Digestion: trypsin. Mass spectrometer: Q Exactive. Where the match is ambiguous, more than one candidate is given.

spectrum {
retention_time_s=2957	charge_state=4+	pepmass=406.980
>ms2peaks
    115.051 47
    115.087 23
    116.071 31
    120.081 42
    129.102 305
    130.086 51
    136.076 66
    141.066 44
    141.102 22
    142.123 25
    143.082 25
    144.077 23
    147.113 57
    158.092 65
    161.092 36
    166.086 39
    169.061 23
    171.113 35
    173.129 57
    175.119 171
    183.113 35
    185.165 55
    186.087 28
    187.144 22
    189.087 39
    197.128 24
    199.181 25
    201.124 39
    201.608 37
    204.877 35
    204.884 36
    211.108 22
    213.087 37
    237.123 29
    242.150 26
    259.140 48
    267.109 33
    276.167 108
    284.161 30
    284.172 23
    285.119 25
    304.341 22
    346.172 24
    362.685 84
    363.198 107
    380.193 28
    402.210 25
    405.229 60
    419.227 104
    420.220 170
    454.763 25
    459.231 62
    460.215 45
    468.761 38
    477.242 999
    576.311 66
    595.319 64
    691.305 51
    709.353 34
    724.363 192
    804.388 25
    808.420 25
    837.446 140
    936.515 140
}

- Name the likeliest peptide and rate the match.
  KSEIHEIVLVGGSTR
Estimated probability: 0.99
Not ruled out: none found

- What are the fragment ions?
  [(115.051, "int GG"), (158.092, "y1-NH3"), (161.092, "int ST-CO"), (175.119, "y1"), (189.087, "int ST"), (201.608, "y4-H2O++"), (259.140, "y2-NH3"), (267.109, "int HE"), (276.167, "y2"), (346.172, "y3-NH3"), (362.685, "b6++"), (363.198, "y3"), (380.193, "int EIH"), (402.210, "y4-H2O"), (419.227, "b7++"), (420.220, "y4"), (459.231, "y5-H2O"), (460.215, "y5-NH3"), (468.761, "b8++"), (477.242, "y5"), (576.311, "y6"), (595.319, "b5"), (724.363, "b6"), (837.446, "b7"), (936.515, "b8")]

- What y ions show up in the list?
  y1, y2, y3, y4, y5 and y6.

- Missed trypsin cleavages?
  The peptide has 1, after K1.